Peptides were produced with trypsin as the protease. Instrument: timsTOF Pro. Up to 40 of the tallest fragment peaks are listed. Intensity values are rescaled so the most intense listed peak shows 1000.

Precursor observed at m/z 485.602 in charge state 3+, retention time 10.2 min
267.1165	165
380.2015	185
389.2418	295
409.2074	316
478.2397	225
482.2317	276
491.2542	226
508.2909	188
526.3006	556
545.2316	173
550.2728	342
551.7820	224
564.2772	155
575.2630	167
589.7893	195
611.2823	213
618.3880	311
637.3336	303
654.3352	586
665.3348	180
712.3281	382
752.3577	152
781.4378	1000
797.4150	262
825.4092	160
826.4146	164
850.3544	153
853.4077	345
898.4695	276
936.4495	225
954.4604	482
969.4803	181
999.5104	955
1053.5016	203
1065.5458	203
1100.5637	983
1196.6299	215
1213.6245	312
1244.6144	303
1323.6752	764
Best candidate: IQLTTDKEHLEK
Confidence: 99%
Cleavages seen: 5 of 11; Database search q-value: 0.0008; Measured neutral mass: 1453.784 Da; Residues the ladder does not order: I1-L3, D6-E8, L10-K12
Ion assignments:
- y(3), 389.24
- y(8)-H2O++, 491.25
- y(4)-H2O, 508.29
- y(4), 526.30
- y(5)-H2O, 637.33
- y(7), 898.47
- y(8), 999.51
- y(9), 1100.56
- y(10)-NH3, 1196.63